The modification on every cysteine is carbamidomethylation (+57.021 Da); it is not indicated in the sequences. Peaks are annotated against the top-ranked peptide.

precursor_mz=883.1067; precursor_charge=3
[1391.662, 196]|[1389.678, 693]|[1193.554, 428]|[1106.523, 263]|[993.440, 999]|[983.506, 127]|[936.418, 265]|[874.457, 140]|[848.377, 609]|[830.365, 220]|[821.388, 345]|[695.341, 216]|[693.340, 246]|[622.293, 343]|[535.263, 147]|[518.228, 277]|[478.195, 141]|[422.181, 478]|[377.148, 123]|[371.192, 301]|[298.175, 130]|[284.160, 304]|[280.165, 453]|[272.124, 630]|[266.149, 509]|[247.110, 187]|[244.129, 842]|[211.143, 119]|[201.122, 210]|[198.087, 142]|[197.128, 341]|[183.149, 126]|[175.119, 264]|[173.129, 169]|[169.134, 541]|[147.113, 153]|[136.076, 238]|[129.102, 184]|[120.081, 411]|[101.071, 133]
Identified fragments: 175.119 -> y_1, 422.181 -> y_3, 535.263 -> y_4, 622.293 -> y_5, 693.340 -> y_6, 821.388 -> y_7, 936.418 -> y_8, 993.440 -> y_9, 1106.523 -> y_10, 1193.554 -> y_11, 1389.678 -> y_13, 695.341 -> y_13^2, 272.124 -> b_2, 371.192 -> b_3, 518.228 -> b_4, 848.377 -> b_7, 830.365 -> b_7-18, 244.129 -> a_2, 169.134 -> PV-28 internal, 173.129 -> LS-28 internal, 183.149 -> PL-28 internal, 197.128 -> PV internal, 201.122 -> LS internal, 211.143 -> PL internal, 247.110 -> VM[Oxidation] internal, 266.149 -> PVS-18 internal, 280.165 -> PLS-18 internal, 284.160 -> PVS internal, 298.175 -> PLS internal, 377.148 -> M[Oxidation]TQ internal, 478.195 -> M[Oxidation]TQT internal, 101.071 -> imm. Q
Match: [Carbamyl]-DIVM[Oxidation]TQTPLSLPVSLGDQASISCR (good)
Elemental formula: C110H187N31O40S2
Calculated monoisotopic mass: 2646.2993 Da
Matched intensity: 87%
Order taken from the database: D1-I2, T5-T7, P8-L11, P12-V13, S22-C23

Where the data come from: The digesting enzyme was trypsin. Fragmentation was carried out by HCD, with Q Exactive HF as the instrument.